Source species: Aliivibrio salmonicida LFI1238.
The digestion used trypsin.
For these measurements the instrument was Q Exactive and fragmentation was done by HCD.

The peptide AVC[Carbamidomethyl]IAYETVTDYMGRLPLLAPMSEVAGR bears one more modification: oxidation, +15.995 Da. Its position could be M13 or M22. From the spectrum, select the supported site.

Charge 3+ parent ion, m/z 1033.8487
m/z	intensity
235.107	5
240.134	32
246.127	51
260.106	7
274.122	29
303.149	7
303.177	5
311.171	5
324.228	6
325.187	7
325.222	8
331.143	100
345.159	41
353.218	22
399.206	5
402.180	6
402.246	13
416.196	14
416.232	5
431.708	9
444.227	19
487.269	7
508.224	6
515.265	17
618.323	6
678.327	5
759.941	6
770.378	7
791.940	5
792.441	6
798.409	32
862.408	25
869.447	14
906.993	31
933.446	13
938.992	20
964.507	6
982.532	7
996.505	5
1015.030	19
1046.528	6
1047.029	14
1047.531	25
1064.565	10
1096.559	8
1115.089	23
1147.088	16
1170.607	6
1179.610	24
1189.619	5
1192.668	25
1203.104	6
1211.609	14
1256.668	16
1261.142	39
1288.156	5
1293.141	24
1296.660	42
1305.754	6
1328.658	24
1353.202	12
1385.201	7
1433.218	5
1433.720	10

Site: M22. Peptide: AVC[Carbamidomethyl]IAYETVTDYMGRLPLLAPM[Oxidation]SEVAGR. There is a fit between y8 at 862.408, y9 at 933.446 and y12 at 1256.668 and M22, and none between y8 at 862.408, y9 at 933.446 and y12 at 1256.668 and M13.

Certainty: secure, 99%
Ion assignments: 303.149 (a3), 303.177 (y3), 324.228 (int LPL), 331.143 (b3), 345.159 (int C[Carbamidomethyl]IA), 402.246 (y4), 416.232 (a4), 431.708 (y8 2+), 444.227 (b4), 487.269 (a5), 508.224 (int C[Carbamidomethyl]IAY), 515.265 (b5), 618.323 (y6), 678.327 (b6), 759.941 (y15-CH4SO 2+), 791.940 (y15 2+), 792.441 (y15 2+ iso1), 798.409 (y8-CH4SO), 862.408 (y8), 869.447 (y9-CH4SO), 906.993 (y17-CH4SO 2+), 933.446 (y9), 938.992 (y17 2+), 964.507 (y18-CH4SO 2+), 982.532 (y10-CH4SO), 996.505 (y18 2+), 1015.030 (y19-CH4SO 2+), 1046.528 (y10), 1047.029 (y19 2+), 1047.531 (y19 2+ iso1), 1064.565 (y20-CH4SO 2+), 1096.559 (y20 2+), 1115.089 (y21-CH4SO 2+), 1147.088 (y21 2+), 1179.610 (y22-CH4SO 2+), 1192.668 (y12-CH4SO), 1203.104 (y22-NH3 2+), 1211.609 (y22 2+), 1256.668 (y12), 1261.142 (y23-CH4SO 2+), 1293.141 (y23 2+), 1296.660 (y24-CH4SO 2+), 1305.754 (y13-CH4SO), 1328.658 (y24 2+), 1353.202 (y25-CH4SO 2+), 1385.201 (y25 2+)